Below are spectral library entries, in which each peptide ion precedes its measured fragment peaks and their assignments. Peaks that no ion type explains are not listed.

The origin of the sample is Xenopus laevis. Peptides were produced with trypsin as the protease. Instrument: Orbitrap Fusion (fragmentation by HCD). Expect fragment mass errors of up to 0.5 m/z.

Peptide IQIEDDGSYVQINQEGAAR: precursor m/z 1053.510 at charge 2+
136.10	14	immonium Y
175.15	14	y1+
214.08	15	a2+
225.14	15	b2-NH3+
242.14	61	b2+
355.01	21	b3+
374.19	23	y4+
486.09	30	y5-NH3+
631.35	20	y6+
686.30	14	a6+
745.31	51	y7+
746.15	17	y7+ 13C
858.25	53	b8+ or y8+
986.38	100	y9+
1085.61	62	y10+
1248.66	29	y11+ or b11+
1392.72	22	y13+
1622.66	48	y15+
1751.67	14	y16+
1752.73	18	y16+ 13C
ID confidence: 99%

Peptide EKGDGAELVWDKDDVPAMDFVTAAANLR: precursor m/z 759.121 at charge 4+
175.15	14	y1+
240.12	9	b2-H2O+
244.18	11	b5++
258.06	9	b2+
315.19	7	b3+
385.21	13	y3-NH3+
402.18	15	y3+
473.32	29	y4+
474.38	10	y4+ 13C
539.34	10	y10++
544.28	66	y5+
545.30	23	y5+ 13C
615.30	59	y6+
616.32	22	y6+ 13C
716.36	100	y7+
717.34	53	y7+ 13C
815.52	29	y8+
829.52	34	b15++
899.39	18	b9+
900.39	12	b9+ 13C
1027.67	15	b19-H2O++
1036.62	52	b19++
1077.60	12	y10+
1110.34	15	b20++
ID confidence: 99%

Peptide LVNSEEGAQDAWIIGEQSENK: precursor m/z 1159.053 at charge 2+
147.03	12	y1+
185.23	23	a2+
213.09	15	b2+
244.18	45	y2-NH3+
261.25	19	y2+
327.18	10	b3+
372.17	9	y3-H2O+
460.15	12	y4-NH3+
477.22	27	y4+
588.23	15	y5-NH3+
605.23	21	y5+
701.32	8	a7+
774.34	8	y7-NH3+
783.41	10	b8-NH3+
791.28	100	y7+
792.23	40	y7+ 13C
900.41	9	a9+
904.44	71	y8+
905.43	49	y8+ 13C
1017.42	42	y9+
1018.44	17	y9+ 13C
1203.62	32	y10+
1204.56	20	y10+ 13C
1274.68	14	y11+
1275.72	8	y11+ 13C
1389.65	20	y12+
1390.65	9	y12+ 13C
1517.62	14	y13+
1518.73	13	y13+ 13C
1645.77	12	y15+
1646.81	15	y15+ 13C
ID confidence: 99%

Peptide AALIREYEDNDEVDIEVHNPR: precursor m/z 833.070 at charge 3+
136.17	21	immonium Y
175.10	32	y1+
262.29	33	y4++
272.15	29	y2+
386.11	37	y3+
432.65	19	y7++
490.30	40	y8++
523.37	25	y4+
622.30	47	y5+
645.67	38	b11++
751.34	55	y6+
776.27	37	y13++
946.44	31	b8+
979.43	100	y8+
1078.50	32	y9+
1290.59	33	b11+
1291.53	22	b11+ 13C
1322.55	31	y11+
1419.64	42	b12+
1420.56	34	b12+ 13C
ID confidence: 99%